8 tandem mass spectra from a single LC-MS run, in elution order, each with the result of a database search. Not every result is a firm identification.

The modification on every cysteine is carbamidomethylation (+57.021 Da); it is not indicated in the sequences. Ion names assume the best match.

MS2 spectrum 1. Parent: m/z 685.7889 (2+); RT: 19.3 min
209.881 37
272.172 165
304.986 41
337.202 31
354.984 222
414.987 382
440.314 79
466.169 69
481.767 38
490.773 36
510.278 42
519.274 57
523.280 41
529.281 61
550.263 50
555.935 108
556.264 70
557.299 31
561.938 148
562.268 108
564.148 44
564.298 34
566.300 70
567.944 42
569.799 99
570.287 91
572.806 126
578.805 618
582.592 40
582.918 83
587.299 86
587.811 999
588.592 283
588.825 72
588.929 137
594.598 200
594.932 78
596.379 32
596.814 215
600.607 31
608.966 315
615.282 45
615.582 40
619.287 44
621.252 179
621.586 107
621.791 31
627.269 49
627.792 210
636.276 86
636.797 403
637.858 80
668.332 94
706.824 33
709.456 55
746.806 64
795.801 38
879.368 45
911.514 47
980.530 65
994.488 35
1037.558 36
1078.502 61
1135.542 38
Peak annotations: y3 440.314, b5-H3PO4 466.169, b5 564.148, precursor-H3PO4++ 636.797, y6-H3PO4 709.456, y8-H3PO4 911.514, y9-H3PO4 1078.502, y10-H3PO4 1135.542
Shortlist: {"HGS[Phospho]SDISS[Phospho]PR[Label:13C(6)]R[Label:13C(6)]": 0.60, "HGSS[Phospho]DISS[Phospho]PR[Label:13C(6)]R[Label:13C(6)]": 0.15, "HGS[Phospho]SDIS[Phospho]SPR[Label:13C(6)]R[Label:13C(6)]": 0.10}

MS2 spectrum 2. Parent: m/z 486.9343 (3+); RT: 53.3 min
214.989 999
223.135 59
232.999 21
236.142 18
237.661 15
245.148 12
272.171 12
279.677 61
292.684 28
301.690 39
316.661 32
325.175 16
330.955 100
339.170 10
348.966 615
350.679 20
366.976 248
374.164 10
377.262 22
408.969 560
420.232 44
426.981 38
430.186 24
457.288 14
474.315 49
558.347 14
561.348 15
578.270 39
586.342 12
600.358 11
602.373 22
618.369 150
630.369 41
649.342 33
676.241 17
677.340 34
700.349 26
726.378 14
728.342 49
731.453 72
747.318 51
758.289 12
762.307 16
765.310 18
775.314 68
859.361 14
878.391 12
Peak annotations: y4++ 237.661, y5-H2O++ 272.171, y3 377.262, b4-H3PO4 420.232, y4-NH3 457.288, y4 474.315, y5 561.348, y6-H2O 600.358, y6 618.369, b6-H3PO4 630.369, a6 700.349, b6 728.342, y7 731.453
Shortlist: {"R[Label:13C(6)]STS[Phospho]PIIGSPPVR[Label:13C(6)]": 0.70, "R[Label:13C(6)]ST[Phospho]SPIIGSPPVR[Label:13C(6)]": 0.10, "R[Label:13C(6)]S[Phospho]TSPIIGSPPVR[Label:13C(6)]": 0.10}

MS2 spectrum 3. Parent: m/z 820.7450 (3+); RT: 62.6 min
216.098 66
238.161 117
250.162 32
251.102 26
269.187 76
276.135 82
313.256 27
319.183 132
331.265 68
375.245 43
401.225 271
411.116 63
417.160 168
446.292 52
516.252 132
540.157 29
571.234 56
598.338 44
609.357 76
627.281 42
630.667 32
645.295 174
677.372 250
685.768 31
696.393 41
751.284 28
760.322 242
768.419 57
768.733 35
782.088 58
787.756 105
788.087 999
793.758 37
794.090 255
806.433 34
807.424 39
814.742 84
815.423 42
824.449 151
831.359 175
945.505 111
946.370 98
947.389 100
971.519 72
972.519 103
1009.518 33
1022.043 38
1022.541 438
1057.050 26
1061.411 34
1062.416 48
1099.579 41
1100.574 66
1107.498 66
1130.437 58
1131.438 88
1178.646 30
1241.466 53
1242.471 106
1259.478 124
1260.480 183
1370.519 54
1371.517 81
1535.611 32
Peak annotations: b2 250.162, y4++ 269.187, b3-H3PO4 319.183, y3 375.245, b3 417.160, b5 571.234, y10++ 598.338, y12++ 677.372, precursor-H3PO4+++ 788.087, precursor-H2O+++ 814.742, y17++ 945.505, b10-H3PO4 1009.518, y19++ 1022.541, y20-H3PO4++ 1057.050, b10 1107.498, y10-NH3 1178.646
Shortlist: {"SR[Label:13C(6)]S[Phospho]PGPPQVDGTPTMSLER[Label:13C(6)]PPR[Label:13C(6)]": 0.90}
Chemical formula: C81[13C]18H165N32O36PS; Explained intensity: 39%; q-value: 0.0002

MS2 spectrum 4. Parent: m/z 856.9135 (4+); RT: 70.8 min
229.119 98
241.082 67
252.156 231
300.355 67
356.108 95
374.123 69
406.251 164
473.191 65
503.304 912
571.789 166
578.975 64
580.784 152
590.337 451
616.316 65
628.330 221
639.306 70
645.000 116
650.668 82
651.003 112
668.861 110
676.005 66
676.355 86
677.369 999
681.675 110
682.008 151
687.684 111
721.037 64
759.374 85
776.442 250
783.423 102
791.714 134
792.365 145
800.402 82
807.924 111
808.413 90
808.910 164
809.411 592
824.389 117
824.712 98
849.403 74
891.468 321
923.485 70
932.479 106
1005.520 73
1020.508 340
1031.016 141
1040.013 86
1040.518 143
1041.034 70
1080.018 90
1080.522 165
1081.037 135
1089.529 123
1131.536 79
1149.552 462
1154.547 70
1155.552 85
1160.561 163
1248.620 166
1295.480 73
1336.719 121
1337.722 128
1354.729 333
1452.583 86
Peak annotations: int VE 229.119, y4++ 252.156, int EED-H2O 356.108, int EED 374.123, y3 406.251, int VEED 473.191, y4 503.304, b10++ 571.789, y5 590.337, b11++ 628.330, b12-H2O++ 668.861, y6 677.369, b20+++ 759.374, y7 776.442, y8 891.468, b17-H3PO4++ 932.479, b9 1005.520, y9 1020.508, y10-H2O 1131.536, y10 1149.552, y11 1248.620, b12-H2O 1336.719, b12-H2O isotope 1337.722, b12 1354.729
Shortlist: {"EPGR[Label:13C(6)]PTPTYHLVPNTS[Phospho]QSQVEEDVSSPPQR[Label:13C(6)]": 0.55, "EPGR[Label:13C(6)]PTPTYHLVPNT[Phospho]SQSQVEEDVSSPPQR[Label:13C(6)]": 0.40, "EPGR[Label:13C(6)]PTPTYHLVPNTSQS[Phospho]QVEEDVSSPPQR[Label:13C(6)]": 0.05}

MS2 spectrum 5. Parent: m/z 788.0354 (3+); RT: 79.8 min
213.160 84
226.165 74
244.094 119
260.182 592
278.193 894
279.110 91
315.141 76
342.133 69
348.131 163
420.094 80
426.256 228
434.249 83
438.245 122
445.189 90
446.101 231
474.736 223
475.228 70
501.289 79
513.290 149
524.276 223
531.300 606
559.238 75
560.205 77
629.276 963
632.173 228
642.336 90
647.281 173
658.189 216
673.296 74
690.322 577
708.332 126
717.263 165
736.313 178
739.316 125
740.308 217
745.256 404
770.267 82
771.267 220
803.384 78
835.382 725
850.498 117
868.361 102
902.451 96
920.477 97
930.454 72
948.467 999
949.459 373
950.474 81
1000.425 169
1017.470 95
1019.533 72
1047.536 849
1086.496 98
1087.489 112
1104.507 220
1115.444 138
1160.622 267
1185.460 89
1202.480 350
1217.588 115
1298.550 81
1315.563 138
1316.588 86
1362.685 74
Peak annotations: int VI 213.160, int NE 244.094, b2 260.182, y2 278.193, y5++ 315.141, b4-H3PO4 426.256, y4-H3PO4 434.249, y3 445.189, b8++ 474.736, b9++ 524.276, y5-H3PO4 531.300, y5 629.276, b6 736.313, y6-NH3 740.308, b14++ 803.384, b7 835.382, y7-H2O 868.361, y8-H3PO4 902.451, a8 920.477, b8-H2O 930.454, b8 948.467, y8 1000.425, y9-H3PO4 1017.470, a9 1019.533, b9 1047.536, y10-H3PO4 1104.507, y9 1115.444, b10 1160.622, y10-NH3 1185.460, y10 1202.480, y11-H3PO4 1217.588, y11 1315.563, b12 1362.685
Shortlist: {"R[Label:13C(6)]PPS[Phospho]PDVIVLSDNEQPSS[Phospho]PR[Label:13C(6)]": 0.95}
Chemical formula: C81[13C]12H154N28O39P2; Explained intensity: 66%

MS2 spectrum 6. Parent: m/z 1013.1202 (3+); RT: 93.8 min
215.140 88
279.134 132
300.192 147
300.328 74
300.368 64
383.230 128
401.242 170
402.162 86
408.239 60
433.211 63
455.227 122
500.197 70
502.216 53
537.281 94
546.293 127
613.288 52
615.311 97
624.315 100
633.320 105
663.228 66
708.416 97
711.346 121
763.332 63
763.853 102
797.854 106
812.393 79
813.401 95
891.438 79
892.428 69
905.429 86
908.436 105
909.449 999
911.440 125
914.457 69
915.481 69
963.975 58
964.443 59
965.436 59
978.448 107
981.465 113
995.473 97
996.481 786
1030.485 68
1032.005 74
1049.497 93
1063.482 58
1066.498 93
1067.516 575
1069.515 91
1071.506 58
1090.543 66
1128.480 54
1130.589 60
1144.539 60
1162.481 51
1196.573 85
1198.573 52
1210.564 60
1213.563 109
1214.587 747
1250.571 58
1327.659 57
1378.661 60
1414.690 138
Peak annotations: int IT 215.140, b3 300.192, b4-H2O 383.230, b4 401.242, y3 408.239, y8++ 455.227, int PTSSE 502.216, y4 537.281, b5-H2O 546.293, y5 624.315, b6-H3PO4 633.320, y6 711.346, y7 812.393, y8-H2O 891.438, y8-NH3 892.428, y8 909.449, y9 996.481, y10-H2O 1049.497, y10 1067.516, b11-H3PO4 1090.543, y11-H2O 1196.573, y11 1214.587, b12-H3PO4 1250.571, y12 1327.659, y13 1414.690
Shortlist: {"SVITYS[Phospho]PTTGTCQM[Oxidation]SLFASPTSSEEQK[Label:2H(4)]": 0.70, "SVITYSPT[Phospho]TGTCQM[Oxidation]SLFASPTSSEEQK[Label:2H(4)]": 0.10, "SVITYSPTT[Phospho]GTCQM[Oxidation]SLFASPTSSEEQK[Label:2H(4)]": 0.10, "SVITYSPTTGT[Phospho]CQM[Oxidation]SLFASPTSSEEQK[Label:2H(4)]": 0.05}

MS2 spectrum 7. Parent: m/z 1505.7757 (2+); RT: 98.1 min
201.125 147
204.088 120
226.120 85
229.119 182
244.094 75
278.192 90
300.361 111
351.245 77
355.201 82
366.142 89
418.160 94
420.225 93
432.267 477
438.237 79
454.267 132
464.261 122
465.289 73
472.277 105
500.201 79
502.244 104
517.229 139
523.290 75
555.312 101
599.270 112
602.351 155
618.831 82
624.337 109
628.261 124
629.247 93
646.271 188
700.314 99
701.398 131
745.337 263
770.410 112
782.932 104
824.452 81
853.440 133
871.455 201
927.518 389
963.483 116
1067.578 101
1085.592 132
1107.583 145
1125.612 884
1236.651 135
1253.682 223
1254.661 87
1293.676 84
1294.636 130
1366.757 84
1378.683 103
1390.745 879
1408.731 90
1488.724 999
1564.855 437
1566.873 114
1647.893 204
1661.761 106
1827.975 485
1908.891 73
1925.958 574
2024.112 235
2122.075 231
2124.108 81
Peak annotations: int VT 201.125, y2 278.192, b4-H2O 355.201, y4 432.267, int PGPSV 438.237, b5-H2O 454.267, b5 472.277, b6-H2O 555.312, y5 599.270, b8-H2O 770.410, b9-H2O 871.455, y18++ 963.483, b11-H2O 1067.578, b11 1085.592, y12-H3PO4 1293.676, y11 1294.636, y13-H3PO4 1390.745, y13 1488.724, y18-H3PO4 1827.975, y18 1925.958, y20-H3PO4 2024.112, y20 2122.075
Shortlist: {"AVTTVTQSTPVPGPSVPPPEELQVS[Phospho]PGPR[Label:13C(6)]": 0.90}
Chemical formula: C123[13C]6H211N34O46P; Explained intensity: 47%; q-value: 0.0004

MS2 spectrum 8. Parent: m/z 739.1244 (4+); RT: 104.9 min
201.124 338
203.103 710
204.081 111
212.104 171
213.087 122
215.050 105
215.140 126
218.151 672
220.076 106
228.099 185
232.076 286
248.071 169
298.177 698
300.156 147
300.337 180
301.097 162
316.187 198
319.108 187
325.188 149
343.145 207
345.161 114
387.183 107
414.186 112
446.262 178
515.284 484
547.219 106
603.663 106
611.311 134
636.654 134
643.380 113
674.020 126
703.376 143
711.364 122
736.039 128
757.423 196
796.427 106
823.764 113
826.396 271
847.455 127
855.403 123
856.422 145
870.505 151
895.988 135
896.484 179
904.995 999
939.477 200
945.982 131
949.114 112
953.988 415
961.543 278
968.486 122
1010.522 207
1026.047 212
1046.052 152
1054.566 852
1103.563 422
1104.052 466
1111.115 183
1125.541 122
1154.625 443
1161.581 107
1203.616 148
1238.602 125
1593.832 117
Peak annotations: y2-NH3 201.124, b2 203.103, int AC-CO 204.081, int PN 212.104, int TI 215.140, y2 218.151, int CS-CO 220.076, int AC 232.076, int CS 248.071, b3-H2O 298.177, int LGE 300.156, int ACS-H2O 301.097, b3 316.187, int ACS 319.108, int LPN 325.188, int IAC 345.161, y4 446.262, y5-H3PO4 515.284, y6-H3PO4 643.380, y17+++ 674.020, y19+++ 736.039, y7-H3PO4 757.423, y7 855.403, y8-H3PO4 870.505, y16-H3PO4++ 904.995, y16++ 953.988, y17-H3PO4++ 961.543, y8 968.486, y17++ 1010.522, y18-H3PO4++ 1026.047, y19-H3PO4++ 1054.566, y19++ 1103.563, y20-H3PO4++ 1111.115, y21-H3PO4++ 1154.625, y21++ 1203.616
Shortlist: {"TTIACSLGELPNLKEEDILNKS[Phospho]LDAK at M+1": 0.99}
Chemical formula: C123H211N32O47PS; Explained intensity: 70%; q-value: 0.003

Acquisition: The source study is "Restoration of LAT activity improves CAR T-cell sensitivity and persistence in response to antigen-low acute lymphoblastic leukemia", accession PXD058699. Species sampled: Homo sapiens. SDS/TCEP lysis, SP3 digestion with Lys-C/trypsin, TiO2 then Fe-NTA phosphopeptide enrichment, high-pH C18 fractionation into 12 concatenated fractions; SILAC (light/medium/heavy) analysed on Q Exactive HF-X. Recorded for this sample: strain: Jurkat (CD22BBz CAR clone) co-incubated with NALM6; material: cells; time: 15 min co-incubation; extract: phosphopeptides (TiO2 and Fe-NTA enrichment); fraction: high pH fraction 11. Cleaved with trypsin. Acquired on Q Exactive HF-X with HCD.